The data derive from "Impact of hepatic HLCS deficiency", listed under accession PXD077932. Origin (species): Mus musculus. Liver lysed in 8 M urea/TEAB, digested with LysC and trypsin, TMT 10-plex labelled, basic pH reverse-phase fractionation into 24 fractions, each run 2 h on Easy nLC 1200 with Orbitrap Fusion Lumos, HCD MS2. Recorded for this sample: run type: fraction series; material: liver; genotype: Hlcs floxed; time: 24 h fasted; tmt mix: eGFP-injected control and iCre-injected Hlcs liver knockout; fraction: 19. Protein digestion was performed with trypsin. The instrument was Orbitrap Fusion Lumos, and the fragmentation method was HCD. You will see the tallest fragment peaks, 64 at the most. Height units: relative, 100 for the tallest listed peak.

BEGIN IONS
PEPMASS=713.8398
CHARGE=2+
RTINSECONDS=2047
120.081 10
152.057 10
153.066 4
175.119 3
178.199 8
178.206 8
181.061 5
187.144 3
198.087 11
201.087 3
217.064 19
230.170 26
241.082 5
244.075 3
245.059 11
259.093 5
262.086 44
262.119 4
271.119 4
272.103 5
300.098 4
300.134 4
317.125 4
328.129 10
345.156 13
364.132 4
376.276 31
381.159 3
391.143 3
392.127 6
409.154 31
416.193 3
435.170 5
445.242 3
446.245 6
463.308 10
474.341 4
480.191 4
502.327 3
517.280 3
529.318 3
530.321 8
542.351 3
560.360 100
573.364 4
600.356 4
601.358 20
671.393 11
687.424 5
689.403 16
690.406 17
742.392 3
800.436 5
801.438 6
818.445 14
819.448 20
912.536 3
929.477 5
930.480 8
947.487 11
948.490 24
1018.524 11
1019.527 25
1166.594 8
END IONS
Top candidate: M(ox)NFAEEEPSK(tmt)
Reliability: 0.99
Mods: oxidation on M1 and a TMT 6/10/11-plex tag on K10 | Molecular formula: C58[13C]4H96N13[15N]O22S | Theoretical neutral mass: 1425.6649 Da | Matched intensity: 59% | Bonds covered: 8 of 9 | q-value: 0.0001 | Protein: Glutamyl aminopeptidase (Enpep, P16406) | Protein positions: 1-10 | Neutral mass: 1425.665 Da | Residues whose order the peaks leave open: M1-N2
Assignments:
| m/z | ion |
|---|---|
| 376.276 | y1 |
| 463.308 | y2 |
| 560.360 | y3 |
| 689.403 | y4 |
| 818.445 | y5 |
| 947.487 | y6 |
| 1018.524 | y7 |
| 262.086 | b2 |
| 409.154 | b3 |
| 480.191 | b4 |
| 542.351 | y3-H2O |
| 671.393 | y4-H2O |
| 800.436 | y5-H2O |
| 929.477 | y6-H2O |
| 198.087 | b2-CH4SO |
| 244.075 | b2-H2O |
| 245.059 | b2-NH3 |
| 345.156 | b3-CH4SO |
| 391.143 | b3-H2O |
| 392.127 | b3-NH3 |
| 416.193 | b4-CH4SO |
| 381.159 | a3 |
| 201.087 | int AE |
| 241.082 | int EE-H2O |
| 259.093 | int EE |
| 262.119 | int NF |
| 120.081 | Imm-F |
| 230.170 | cleaved tag |